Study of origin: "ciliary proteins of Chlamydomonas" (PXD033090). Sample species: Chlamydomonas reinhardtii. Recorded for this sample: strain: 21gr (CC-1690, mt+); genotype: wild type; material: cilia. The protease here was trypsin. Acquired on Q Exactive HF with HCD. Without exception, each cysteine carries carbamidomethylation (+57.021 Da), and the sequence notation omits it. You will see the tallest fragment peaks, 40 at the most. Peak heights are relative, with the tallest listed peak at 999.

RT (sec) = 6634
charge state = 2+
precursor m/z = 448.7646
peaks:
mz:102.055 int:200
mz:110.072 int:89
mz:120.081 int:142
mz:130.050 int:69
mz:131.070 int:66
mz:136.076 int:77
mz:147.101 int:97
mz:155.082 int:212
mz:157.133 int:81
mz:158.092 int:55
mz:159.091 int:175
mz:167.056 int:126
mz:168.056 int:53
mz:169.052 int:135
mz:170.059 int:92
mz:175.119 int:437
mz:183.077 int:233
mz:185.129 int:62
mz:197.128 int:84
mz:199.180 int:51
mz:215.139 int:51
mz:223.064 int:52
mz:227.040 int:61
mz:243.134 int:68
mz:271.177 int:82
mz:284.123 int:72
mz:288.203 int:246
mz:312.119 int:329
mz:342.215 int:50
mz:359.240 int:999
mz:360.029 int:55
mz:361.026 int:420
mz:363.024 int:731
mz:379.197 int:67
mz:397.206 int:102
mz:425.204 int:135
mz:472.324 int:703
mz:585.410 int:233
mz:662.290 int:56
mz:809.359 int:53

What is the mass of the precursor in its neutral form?
With 1.00728 as the proton mass, (m/z − 1.00728) × 2 = 895.515 Da.

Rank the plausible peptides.
[-17.0265]-QAELLAIR [99%]

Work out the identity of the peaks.
102.06: E immonium, 155.08: a(2), 157.13: int. LA-CO, 158.09: y(1)-NH3, 175.12: y(1), 183.08: b(2), 185.13: int. LA, 215.14: int. EL-CO, 243.13: int. EL, 271.18: y(2)-NH3, 284.12: a(3), 288.20: y(2), 312.12: b(3), 342.22: y(3)-NH3, 359.24: y(3), 397.21: a(4), 425.20: b(4), 472.32: y(4), 585.41: y(5)

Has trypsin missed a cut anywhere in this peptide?
Missed sites: 0.